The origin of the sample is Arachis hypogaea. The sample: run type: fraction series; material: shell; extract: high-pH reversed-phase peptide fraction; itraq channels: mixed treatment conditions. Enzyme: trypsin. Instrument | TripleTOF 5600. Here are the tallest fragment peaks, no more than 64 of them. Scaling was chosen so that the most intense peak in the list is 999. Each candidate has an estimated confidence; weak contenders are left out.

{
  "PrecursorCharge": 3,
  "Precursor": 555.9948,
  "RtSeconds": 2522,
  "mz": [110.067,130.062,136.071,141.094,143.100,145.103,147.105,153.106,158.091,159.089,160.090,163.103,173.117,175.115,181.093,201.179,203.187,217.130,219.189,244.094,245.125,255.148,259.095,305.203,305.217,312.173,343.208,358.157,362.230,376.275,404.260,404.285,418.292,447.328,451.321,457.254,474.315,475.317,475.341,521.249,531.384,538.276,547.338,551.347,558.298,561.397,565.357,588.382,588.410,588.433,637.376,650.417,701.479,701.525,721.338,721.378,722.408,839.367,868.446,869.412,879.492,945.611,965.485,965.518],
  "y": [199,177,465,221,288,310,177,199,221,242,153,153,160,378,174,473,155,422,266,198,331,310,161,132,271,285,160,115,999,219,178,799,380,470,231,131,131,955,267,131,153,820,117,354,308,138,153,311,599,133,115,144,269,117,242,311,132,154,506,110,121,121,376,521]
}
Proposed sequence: [iTRAQ8plex]-GLLLPFYTNAPR
Reliability: 99%
Mods: an iTRAQ 8-plex tag on the N-terminus
Precursor error: +4.1 ppm
Bonds covered: 9 of 11
Neutral mass: 1664.963 Da
Order taken from the database: A10-R12
Matched peaks: 343.21: y3, 457.25: y4, 558.30: y5, 868.45: y7, 965.49: y8, 362.23: b1, 475.32: b2, 588.41: b3, 701.48: b4, 945.61: b6, 158.09: y1-NH3, 255.15: y2-NH3, 447.33: a2